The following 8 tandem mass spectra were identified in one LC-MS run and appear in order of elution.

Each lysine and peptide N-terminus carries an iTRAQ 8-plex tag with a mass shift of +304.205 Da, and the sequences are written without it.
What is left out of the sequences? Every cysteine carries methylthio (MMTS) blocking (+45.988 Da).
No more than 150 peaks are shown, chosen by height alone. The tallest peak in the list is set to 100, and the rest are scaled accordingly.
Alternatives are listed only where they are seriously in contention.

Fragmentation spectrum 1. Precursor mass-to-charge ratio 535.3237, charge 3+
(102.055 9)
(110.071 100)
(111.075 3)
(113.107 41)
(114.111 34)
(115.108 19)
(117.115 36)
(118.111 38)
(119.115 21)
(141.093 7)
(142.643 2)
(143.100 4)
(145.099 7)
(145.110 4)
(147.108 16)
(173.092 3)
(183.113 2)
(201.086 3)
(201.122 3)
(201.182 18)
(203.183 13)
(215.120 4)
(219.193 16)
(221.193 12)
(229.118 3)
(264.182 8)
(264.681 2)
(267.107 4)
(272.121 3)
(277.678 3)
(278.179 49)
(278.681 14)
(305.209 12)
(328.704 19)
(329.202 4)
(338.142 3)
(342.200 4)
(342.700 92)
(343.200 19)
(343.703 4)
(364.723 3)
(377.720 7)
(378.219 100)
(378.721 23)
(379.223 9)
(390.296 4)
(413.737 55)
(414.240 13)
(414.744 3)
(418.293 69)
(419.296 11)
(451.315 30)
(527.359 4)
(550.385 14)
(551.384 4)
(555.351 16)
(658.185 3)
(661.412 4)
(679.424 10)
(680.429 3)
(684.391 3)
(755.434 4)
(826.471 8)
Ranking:
- LHEAAVEVK: 99%
Assignments:
| m/z | ion |
|---|---|
| 451.315 | y1 |
| 550.385 | y2 |
| 679.424 | y3 |
| 418.293 | b1 |
| 555.351 | b2 |
| 278.179 | b2++ |
| 684.391 | b3 |
| 342.700 | b3++ |
| 755.434 | b4 |
| 378.219 | b4++ |
| 826.471 | b5 |
| 413.737 | b5++ |
| 661.412 | y3-H2O |
| 390.296 | a1 |
| 527.359 | a2 |
| 173.092 | internal-EA-CO |
| 201.086 | internal-EA |
| 201.122 | internal-VE-CO |
| 229.118 | internal-VE |
| 267.107 | internal-HE |
| 272.121 | internal-EAA |
| 338.142 | internal-HEA |
| 102.055 | imm(E) |
| 110.071 | imm(H) |
| 305.209 | cleaved tag |
| 113.107 | reporter |
| 114.111 | reporter |
| 115.108 | reporter |
| 117.115 | reporter |
| 118.111 | reporter |
| 119.115 | reporter |
| 111.075 | imm(H) iso1 |
| 278.681 | b2++ iso1 |
| 343.200 | b3++ iso1 |
| 343.703 | b3++ iso2 |
| 378.721 | b4++ iso1 |
| 379.223 | b4++ iso2 |
| 414.240 | b5++ iso1 |
| 414.744 | b5++ iso2 |
| 419.296 | b1 iso1 |
| 551.384 | y2 iso1 |
| 680.429 | y3 iso1 |

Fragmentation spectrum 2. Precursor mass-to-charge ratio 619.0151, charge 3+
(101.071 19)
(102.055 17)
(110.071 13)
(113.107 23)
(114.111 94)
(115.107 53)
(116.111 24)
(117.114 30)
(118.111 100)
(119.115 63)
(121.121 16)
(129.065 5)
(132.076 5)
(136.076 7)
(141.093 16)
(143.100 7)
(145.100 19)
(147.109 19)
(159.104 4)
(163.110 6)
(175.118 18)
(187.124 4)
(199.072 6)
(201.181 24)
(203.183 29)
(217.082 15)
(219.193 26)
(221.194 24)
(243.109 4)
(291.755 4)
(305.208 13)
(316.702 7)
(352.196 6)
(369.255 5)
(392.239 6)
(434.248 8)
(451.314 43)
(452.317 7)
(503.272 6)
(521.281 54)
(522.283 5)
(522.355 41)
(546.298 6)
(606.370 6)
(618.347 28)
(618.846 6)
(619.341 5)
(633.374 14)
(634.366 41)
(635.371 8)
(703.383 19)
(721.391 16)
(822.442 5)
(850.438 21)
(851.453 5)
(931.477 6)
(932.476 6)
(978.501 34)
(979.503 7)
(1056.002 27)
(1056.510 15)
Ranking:
- SEISEQLNQAK: 99%
Assignments:
| m/z | ion |
|---|---|
| 451.314 | y1 |
| 522.355 | y2 |
| 392.239 | b1 |
| 521.281 | b2 |
| 634.366 | b3 |
| 721.391 | b4 |
| 850.438 | b5 |
| 978.501 | b6 |
| 633.374 | y3-NH3 |
| 503.272 | b2-H2O |
| 703.383 | b4-H2O |
| 606.370 | a3 |
| 822.442 | a5 |
| 199.072 | internal-SE-H2O |
| 217.082 | internal-SE |
| 101.071 | imm(Q) |
| 102.055 | imm(E) |
| 305.208 | cleaved tag |
| 113.107 | reporter |
| 114.111 | reporter |
| 115.107 | reporter |
| 116.111 | reporter |
| 117.114 | reporter |
| 118.111 | reporter |
| 119.115 | reporter |
| 121.121 | reporter |
| 452.317 | y1 iso1 |
| 522.283 | b2 iso1 |
| 635.371 | b3 iso1 |
| 979.503 | b6 iso1 |

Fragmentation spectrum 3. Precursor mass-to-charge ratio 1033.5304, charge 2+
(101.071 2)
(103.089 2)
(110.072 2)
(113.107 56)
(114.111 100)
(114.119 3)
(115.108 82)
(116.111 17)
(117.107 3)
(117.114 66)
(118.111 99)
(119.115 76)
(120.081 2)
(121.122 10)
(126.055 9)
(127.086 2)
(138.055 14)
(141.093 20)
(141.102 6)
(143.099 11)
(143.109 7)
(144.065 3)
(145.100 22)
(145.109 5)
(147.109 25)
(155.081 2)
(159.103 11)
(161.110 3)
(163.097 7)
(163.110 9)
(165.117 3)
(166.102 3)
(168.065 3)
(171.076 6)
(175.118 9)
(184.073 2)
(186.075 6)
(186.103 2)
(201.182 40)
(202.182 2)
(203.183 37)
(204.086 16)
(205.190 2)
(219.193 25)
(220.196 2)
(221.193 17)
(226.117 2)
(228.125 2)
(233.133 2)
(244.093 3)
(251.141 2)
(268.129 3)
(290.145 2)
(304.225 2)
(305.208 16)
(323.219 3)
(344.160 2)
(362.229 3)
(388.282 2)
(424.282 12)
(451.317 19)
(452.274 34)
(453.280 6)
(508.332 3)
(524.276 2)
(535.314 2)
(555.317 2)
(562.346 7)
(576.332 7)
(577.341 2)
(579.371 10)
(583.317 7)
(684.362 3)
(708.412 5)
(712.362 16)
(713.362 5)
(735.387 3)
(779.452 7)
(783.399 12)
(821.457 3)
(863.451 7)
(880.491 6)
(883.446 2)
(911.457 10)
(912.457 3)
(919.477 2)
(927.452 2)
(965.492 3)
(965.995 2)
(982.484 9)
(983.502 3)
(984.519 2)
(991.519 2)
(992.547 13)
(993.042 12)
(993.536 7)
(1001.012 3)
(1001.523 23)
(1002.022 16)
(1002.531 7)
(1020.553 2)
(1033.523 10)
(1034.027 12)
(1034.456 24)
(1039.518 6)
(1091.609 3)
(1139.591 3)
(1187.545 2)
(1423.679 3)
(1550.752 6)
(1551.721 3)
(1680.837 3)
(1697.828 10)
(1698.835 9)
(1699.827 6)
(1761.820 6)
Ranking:
- FMEAQAGM(+15.99)TAEQK: 99%
Assignments:
| m/z | ion |
|---|---|
| 451.317 | y1 |
| 579.371 | y2 |
| 708.412 | y3 |
| 779.452 | y4 |
| 880.491 | y5 |
| 452.274 | b1 |
| 583.317 | b2 |
| 712.362 | b3 |
| 783.399 | b4 |
| 911.457 | b5 |
| 982.484 | b6 |
| 1039.518 | b7 |
| 562.346 | y2-NH3 |
| 1020.553 | y7-CH4SO |
| 1423.679 | b11-CH4SO |
| 1551.721 | b12-CH4SO |
| 424.282 | a1 |
| 555.317 | a2 |
| 684.362 | a3 |
| 1001.523 | p-CH4SO++ |
| 1033.523 | p++ |
| 101.071 | imm(Q) |
| 113.107 | reporter |
| 114.111 | reporter |
| 114.119 | reporter |
| 115.108 | reporter |
| 116.111 | reporter |
| 117.107 | reporter |
| 117.114 | reporter |
| 118.111 | reporter |
| 119.115 | reporter |
| 121.122 | reporter |
| 453.280 | b1 iso1 |
| 713.362 | b3 iso1 |
| 912.457 | b5 iso1 |
| 1002.022 | p-CH4SO++ iso1 |
| 1002.531 | p-CH4SO++ iso2 |
| 1034.027 | p++ iso1 |

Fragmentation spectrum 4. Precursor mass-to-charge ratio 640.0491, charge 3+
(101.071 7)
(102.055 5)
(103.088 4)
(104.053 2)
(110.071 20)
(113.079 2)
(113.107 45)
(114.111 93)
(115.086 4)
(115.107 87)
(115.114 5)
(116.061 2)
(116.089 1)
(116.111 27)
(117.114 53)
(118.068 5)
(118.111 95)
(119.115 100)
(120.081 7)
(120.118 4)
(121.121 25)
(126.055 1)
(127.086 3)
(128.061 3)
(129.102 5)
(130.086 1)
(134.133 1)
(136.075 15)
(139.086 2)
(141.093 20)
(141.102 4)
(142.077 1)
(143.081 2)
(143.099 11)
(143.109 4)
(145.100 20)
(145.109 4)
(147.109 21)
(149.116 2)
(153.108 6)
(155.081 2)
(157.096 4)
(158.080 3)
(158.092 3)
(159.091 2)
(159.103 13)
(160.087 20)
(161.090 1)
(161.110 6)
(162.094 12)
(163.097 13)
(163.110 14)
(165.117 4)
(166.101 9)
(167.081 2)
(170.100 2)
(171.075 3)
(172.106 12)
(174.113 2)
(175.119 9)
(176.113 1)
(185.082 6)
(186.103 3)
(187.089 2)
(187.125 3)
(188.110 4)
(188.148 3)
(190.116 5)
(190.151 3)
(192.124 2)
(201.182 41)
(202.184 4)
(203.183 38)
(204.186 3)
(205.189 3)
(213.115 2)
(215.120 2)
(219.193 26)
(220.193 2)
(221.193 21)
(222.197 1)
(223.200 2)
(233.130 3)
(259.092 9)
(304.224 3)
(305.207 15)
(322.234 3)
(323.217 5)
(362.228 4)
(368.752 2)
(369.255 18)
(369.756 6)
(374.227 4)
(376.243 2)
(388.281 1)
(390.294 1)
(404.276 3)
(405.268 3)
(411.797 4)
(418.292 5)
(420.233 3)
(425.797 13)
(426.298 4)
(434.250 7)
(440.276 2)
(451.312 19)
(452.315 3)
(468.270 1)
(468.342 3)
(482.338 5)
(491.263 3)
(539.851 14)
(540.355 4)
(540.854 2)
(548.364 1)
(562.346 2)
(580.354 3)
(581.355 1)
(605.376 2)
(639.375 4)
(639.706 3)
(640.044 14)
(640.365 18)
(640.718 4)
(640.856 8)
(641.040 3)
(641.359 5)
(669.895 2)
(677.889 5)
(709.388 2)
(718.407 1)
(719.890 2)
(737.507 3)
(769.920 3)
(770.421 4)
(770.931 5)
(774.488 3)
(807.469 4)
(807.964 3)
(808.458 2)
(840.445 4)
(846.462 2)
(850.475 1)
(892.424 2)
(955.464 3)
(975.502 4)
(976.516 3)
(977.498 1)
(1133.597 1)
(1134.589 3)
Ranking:
- KLIDMEEK: 90%
Assignments:
| m/z | ion |
|---|---|
| 451.312 | y1 |
| 580.354 | y2 |
| 709.388 | y3 |
| 840.445 | y4 |
| 955.464 | y5 |
| 737.507 | b1 |
| 369.255 | b1++ |
| 425.797 | b2++ |
| 482.338 | b3++ |
| 539.851 | b4++ |
| 605.376 | b5++ |
| 669.895 | b6++ |
| 562.346 | y2-H2O |
| 640.044 | p+++ |
| 102.055 | imm(E) |
| 104.053 | imm(M) |
| 305.207 | cleaved tag |
| 113.107 | reporter |
| 114.111 | reporter |
| 115.107 | reporter |
| 115.114 | reporter |
| 116.111 | reporter |
| 117.114 | reporter |
| 118.111 | reporter |
| 119.115 | reporter |
| 120.118 | reporter |
| 121.121 | reporter |
| 369.756 | b1++ iso1 |
| 426.298 | b2++ iso1 |
| 452.315 | y1 iso1 |
| 540.355 | b4++ iso1 |
| 540.854 | b4++ iso2 |
| 581.355 | y2 iso1 |

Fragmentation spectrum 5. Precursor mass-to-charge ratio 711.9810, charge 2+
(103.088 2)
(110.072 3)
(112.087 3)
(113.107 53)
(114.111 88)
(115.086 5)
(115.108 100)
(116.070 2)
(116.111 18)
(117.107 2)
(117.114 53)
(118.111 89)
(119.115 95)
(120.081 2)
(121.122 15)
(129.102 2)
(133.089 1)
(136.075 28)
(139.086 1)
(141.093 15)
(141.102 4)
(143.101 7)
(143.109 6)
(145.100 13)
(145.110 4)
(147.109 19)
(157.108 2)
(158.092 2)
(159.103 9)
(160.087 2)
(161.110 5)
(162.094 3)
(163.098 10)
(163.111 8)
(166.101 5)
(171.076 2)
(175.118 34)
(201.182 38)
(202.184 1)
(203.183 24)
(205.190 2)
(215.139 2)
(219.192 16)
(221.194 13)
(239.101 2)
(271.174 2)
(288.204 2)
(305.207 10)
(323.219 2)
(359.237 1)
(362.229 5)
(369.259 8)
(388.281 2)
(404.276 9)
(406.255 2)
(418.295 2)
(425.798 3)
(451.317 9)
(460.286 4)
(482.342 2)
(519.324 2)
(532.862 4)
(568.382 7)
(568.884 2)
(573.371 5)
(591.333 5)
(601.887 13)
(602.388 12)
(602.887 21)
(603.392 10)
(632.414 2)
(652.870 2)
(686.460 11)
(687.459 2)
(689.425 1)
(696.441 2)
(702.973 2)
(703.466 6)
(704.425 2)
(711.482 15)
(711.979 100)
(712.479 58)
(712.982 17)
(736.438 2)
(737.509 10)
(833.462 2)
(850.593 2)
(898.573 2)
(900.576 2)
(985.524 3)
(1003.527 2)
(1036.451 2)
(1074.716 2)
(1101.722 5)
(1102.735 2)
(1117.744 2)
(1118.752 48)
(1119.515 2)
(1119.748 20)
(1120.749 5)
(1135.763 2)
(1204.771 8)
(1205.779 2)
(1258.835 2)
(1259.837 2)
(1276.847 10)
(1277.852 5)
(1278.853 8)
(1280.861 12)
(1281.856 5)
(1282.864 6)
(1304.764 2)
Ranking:
- KILTALR: 90%
Assignments:
| m/z | ion |
|---|---|
| 175.118 | y1 |
| 288.204 | y2 |
| 359.237 | y3 |
| 460.286 | y4 |
| 573.371 | y5 |
| 686.460 | y6 |
| 737.509 | b1 |
| 850.593 | b2 |
| 532.862 | b4++ |
| 1135.763 | b5 |
| 568.382 | b5++ |
| 157.108 | y1-H2O |
| 158.092 | y1-NH3 |
| 271.174 | y2-NH3 |
| 1117.744 | b5-H2O |
| 1118.752 | b5-NH3 |
| 702.973 | p-H2O++ |
| 703.466 | p-NH3++ |
| 711.979 | p++ |
| 112.087 | imm(R-NH3) |
| 113.107 | reporter |
| 114.111 | reporter |
| 115.108 | reporter |
| 116.111 | reporter |
| 117.107 | reporter |
| 117.114 | reporter |
| 118.111 | reporter |
| 119.115 | reporter |
| 121.122 | reporter |
| 568.884 | b5++ iso1 |
| 687.459 | y6 iso1 |
| 712.479 | p++ iso1 |
| 712.982 | p++ iso2 |
| 1119.748 | b5-NH3 iso1 |
| 1120.749 | b5-NH3 iso2 |

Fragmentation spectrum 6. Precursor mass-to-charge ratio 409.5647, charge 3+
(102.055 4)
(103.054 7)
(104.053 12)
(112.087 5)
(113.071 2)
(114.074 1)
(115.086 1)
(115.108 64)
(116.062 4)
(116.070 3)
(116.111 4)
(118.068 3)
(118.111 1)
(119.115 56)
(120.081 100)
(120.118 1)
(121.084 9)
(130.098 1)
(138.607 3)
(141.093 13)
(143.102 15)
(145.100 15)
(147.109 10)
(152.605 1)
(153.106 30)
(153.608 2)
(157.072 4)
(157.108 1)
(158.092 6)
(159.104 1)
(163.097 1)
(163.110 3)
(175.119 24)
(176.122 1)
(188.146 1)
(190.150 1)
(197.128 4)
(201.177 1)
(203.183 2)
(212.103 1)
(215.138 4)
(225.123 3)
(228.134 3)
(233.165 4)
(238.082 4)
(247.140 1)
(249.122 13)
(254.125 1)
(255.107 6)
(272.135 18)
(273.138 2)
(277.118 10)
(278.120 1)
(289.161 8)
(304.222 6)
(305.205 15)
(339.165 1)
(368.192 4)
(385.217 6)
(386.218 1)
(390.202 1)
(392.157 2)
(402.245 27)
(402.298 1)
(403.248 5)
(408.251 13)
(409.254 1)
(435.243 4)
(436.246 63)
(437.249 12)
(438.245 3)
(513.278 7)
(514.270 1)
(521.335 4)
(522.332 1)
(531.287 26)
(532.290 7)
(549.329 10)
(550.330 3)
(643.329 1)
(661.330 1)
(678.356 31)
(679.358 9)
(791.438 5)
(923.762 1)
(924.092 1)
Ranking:
- MIFELNR: 99%
Assignments:
| m/z | ion |
|---|---|
| 175.119 | y1 |
| 289.161 | y2 |
| 402.245 | y3 |
| 531.287 | y4 |
| 678.356 | y5 |
| 791.438 | y6 |
| 157.108 | y1-H2O |
| 158.092 | y1-NH3 |
| 272.135 | y2-NH3 |
| 385.217 | y3-NH3 |
| 513.278 | y4-H2O |
| 661.330 | y5-NH3 |
| 228.134 | internal-LN |
| 249.122 | internal-FE-CO |
| 277.118 | internal-FE |
| 390.202 | internal-IFE |
| 102.055 | imm(E) |
| 104.053 | imm(M) |
| 112.087 | imm(R-NH3) |
| 115.108 | reporter |
| 116.111 | reporter |
| 118.111 | reporter |
| 119.115 | reporter |
| 120.118 | reporter |
| 176.122 | y1 iso1 |
| 273.138 | y2-NH3 iso1 |
| 278.120 | internal-FE iso1 |
| 386.218 | y3-NH3 iso1 |
| 403.248 | y3 iso1 |
| 532.290 | y4 iso1 |
| 679.358 | y5 iso1 |

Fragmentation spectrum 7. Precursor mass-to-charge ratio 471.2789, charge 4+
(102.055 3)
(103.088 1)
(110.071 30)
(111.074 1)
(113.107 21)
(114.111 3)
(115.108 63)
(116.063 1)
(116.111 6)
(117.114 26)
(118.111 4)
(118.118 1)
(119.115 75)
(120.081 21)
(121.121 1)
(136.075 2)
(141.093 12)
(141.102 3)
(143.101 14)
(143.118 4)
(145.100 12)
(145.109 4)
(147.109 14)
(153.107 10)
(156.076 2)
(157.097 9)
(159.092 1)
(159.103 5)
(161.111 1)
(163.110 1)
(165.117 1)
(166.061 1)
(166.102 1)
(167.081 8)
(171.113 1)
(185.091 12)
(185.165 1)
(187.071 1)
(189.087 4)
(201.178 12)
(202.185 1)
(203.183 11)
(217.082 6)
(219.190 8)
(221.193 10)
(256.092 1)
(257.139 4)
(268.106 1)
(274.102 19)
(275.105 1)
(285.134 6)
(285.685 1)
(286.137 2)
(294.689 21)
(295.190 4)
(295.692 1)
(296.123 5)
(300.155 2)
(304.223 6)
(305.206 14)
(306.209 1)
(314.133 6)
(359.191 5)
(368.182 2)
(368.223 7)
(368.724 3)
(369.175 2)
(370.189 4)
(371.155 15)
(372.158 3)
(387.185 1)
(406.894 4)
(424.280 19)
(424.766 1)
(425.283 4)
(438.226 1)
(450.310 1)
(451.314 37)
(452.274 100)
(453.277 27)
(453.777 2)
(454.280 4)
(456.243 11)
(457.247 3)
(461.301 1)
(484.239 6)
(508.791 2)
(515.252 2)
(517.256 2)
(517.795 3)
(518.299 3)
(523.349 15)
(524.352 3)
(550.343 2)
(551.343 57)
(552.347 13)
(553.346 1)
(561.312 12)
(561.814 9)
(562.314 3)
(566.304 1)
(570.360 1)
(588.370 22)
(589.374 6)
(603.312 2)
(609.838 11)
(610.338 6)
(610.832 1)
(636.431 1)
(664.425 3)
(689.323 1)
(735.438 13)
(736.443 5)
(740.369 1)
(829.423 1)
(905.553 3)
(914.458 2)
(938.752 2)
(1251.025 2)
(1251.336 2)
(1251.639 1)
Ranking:
- FVLPSEGIFHK: 99%
Assignments:
| m/z | ion |
|---|---|
| 451.314 | y1 |
| 588.370 | y2 |
| 294.689 | y2++ |
| 735.438 | y3 |
| 368.223 | y3++ |
| 424.766 | y4++ |
| 905.553 | y5 |
| 517.795 | y6++ |
| 561.312 | y7++ |
| 609.838 | y8++ |
| 406.894 | y8+++ |
| 452.274 | b1 |
| 551.343 | b2 |
| 664.425 | b3 |
| 570.360 | y2-H2O |
| 508.791 | y6-H2O++ |
| 424.280 | a1 |
| 523.349 | a2 |
| 636.431 | a3 |
| 157.097 | internal-PS-CO |
| 167.081 | internal-PS-H2O |
| 185.091 | internal-PS |
| 187.071 | internal-EG |
| 189.087 | internal-SE-CO |
| 217.082 | internal-SE |
| 256.092 | internal-SEG-H2O |
| 257.139 | internal-FH-CO |
| 274.102 | internal-SEG |
| 285.134 | internal-FH |
| 296.123 | internal-PSE-H2O |
| 300.155 | internal-EGI |
| 314.133 | internal-PSE |
| 371.155 | internal-PSEG |
| 387.185 | internal-SEGI |
| 484.239 | internal-PSEGI |
| 102.055 | imm(E) |
| 110.071 | imm(H) |
| 113.107 | reporter |
| 114.111 | reporter |
| 115.108 | reporter |
| 116.111 | reporter |
| 117.114 | reporter |
| 118.111 | reporter |
| 118.118 | reporter |
| 119.115 | reporter |
| 121.121 | reporter |
| 111.074 | imm(H) iso1 |
| 275.105 | internal-SEG iso1 |
| 286.137 | internal-FH iso1 |
| 295.190 | y2++ iso1 |
| 295.692 | y2++ iso2 |
| 368.724 | y3++ iso1 |
| 372.158 | internal-PSEG iso1 |
| 425.283 | a1 iso1 |
| 453.277 | b1 iso1 |
| 454.280 | b1 iso2 |
| 518.299 | y6++ iso1 |
| 524.352 | a2 iso1 |
| 552.347 | b2 iso1 |
| 553.346 | b2 iso2 |
| 561.814 | y7++ iso1 |
| 562.314 | y7++ iso2 |
| 589.374 | y2 iso1 |
| 610.338 | y8++ iso1 |
| 736.443 | y3 iso1 |

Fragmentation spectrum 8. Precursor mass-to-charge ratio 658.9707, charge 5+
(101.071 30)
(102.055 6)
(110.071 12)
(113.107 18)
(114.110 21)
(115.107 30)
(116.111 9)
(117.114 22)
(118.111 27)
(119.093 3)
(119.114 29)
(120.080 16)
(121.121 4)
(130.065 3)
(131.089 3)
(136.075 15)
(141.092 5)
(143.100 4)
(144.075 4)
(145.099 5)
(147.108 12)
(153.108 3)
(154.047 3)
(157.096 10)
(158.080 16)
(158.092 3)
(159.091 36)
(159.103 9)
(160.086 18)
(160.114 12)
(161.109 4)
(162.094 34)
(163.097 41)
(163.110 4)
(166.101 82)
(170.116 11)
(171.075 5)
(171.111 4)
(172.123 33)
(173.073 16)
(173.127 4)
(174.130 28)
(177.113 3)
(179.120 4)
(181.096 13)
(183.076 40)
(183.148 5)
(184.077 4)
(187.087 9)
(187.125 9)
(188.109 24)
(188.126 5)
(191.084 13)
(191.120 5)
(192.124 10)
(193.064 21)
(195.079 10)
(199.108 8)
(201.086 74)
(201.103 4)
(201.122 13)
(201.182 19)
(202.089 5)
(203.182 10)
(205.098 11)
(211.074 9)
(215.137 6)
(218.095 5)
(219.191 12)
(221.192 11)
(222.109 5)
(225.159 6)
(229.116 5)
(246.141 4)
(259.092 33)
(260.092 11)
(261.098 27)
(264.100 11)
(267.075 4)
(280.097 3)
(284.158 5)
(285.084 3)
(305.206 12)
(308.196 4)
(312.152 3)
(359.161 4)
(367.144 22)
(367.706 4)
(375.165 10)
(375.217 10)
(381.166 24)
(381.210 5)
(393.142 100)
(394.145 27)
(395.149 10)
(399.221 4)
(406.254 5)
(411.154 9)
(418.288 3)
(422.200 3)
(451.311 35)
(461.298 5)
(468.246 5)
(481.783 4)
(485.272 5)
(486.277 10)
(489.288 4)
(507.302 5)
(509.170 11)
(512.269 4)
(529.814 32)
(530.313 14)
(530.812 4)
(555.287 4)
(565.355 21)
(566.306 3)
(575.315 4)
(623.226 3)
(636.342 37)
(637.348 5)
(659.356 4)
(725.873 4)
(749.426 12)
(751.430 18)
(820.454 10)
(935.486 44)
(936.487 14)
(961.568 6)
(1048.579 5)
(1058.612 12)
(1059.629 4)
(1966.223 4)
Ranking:
- TTELADLTSLIDGSLPTISPPLWNK: 90%
Assignments:
| m/z | ion |
|---|---|
| 451.311 | y1 |
| 565.355 | y2 |
| 751.430 | y3 |
| 961.568 | y5 |
| 1058.612 | y6 |
| 529.814 | y6++ |
| 406.254 | b1 |
| 507.302 | b2 |
| 636.342 | b3 |
| 749.426 | b4 |
| 820.454 | b5 |
| 935.486 | b6 |
| 1048.579 | b7 |
| 367.706 | y3-NH3++ |
| 489.288 | b2-H2O |
| 102.055 | imm(E) |
| 159.091 | imm(W) |
| 113.107 | reporter |
| 114.110 | reporter |
| 115.107 | reporter |
| 116.111 | reporter |
| 117.114 | reporter |
| 118.111 | reporter |
| 119.114 | reporter |
| 121.121 | reporter |
| 530.313 | y6++ iso1 |
| 530.812 | y6++ iso2 |
| 637.348 | b3 iso1 |
| 936.487 | b6 iso1 |

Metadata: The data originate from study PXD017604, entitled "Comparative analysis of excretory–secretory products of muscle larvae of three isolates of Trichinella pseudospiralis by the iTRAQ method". Taxonomy: Trichinella pseudospiralis. Recorded for this sample: material: excretory-secretory products of muscle larvae; time: muscle larva stage; isolates mixed: USA, Australia, Russia (2 channels each). The peptides result from digestion with trypsin. Spectra were acquired on Q Exactive.